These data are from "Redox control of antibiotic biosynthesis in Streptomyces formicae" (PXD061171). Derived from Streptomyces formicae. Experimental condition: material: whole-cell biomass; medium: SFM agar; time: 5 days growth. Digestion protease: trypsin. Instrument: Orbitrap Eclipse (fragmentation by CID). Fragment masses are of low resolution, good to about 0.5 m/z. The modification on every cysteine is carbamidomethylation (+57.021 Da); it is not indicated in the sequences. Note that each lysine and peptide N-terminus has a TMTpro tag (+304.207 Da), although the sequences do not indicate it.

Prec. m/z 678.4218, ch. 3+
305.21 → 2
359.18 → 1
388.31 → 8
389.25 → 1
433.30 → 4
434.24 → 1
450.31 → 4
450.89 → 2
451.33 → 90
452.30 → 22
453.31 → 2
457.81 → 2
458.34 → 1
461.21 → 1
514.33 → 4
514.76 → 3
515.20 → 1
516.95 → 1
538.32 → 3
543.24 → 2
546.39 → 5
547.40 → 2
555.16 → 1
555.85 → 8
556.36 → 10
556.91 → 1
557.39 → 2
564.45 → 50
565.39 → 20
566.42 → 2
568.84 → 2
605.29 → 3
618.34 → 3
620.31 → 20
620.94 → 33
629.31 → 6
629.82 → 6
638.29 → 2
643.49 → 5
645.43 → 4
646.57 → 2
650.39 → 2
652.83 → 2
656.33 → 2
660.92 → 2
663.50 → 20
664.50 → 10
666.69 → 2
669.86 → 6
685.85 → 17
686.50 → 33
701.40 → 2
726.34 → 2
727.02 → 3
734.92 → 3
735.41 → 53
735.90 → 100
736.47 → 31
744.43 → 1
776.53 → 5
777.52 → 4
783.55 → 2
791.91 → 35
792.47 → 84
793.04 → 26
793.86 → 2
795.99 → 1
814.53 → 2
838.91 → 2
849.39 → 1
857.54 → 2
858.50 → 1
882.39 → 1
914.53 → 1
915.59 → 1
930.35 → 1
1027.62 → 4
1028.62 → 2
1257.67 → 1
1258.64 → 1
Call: QPVDLGLTEIVLK [confident]
Mods: only the fixed ones | Calculated mass: 2032.2429 Da | Precursor error: +0.3 ppm | Explained intensity: 52% | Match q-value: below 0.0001 | From protein: Chromosomal replication initiator protein DnaA (dnaA, A0A291QBA1) | Residues: 481-493 | Organism: Streptomyces formicae | Precursor neutral mass: 2032.244 Da | Residues whose order the peaks leave open: Q1-G6, T8-E9
Annotated peaks: 451.33 is y1, 452.30 is y1 M+1, 457.81 is b6^2, 514.33 is b7^2, 546.39 is y2-H2O, 547.40 is y2-H2O M+1, 555.85 is b8-H2O^2, 564.45 is y2, 565.39 is y2 M+1, 620.31 is b9-H2O^2, 663.50 is y3, 664.50 is y3 M+1, 685.85 is b10^2, 735.90 is b11^2, 776.53 is y4, 791.91 is b12^2, 914.53 is b6, 1027.62 is b7, 1028.62 is b7 M+1, 1257.67 is b9